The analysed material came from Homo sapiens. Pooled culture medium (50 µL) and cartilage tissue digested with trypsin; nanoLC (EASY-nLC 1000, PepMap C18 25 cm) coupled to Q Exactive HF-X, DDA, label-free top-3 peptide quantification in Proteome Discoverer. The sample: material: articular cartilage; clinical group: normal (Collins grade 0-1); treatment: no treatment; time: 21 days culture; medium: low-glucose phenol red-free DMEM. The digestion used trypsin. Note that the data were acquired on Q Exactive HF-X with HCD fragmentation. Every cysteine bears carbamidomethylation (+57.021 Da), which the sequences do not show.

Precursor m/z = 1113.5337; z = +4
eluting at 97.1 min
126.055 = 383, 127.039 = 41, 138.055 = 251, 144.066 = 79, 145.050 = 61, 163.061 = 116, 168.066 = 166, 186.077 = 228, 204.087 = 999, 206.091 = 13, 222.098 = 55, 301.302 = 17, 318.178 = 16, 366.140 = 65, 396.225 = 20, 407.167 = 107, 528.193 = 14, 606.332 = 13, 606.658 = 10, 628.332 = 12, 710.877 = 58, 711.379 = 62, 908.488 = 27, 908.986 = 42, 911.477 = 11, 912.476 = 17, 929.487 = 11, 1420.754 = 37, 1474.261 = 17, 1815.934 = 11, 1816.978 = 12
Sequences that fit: no reliable match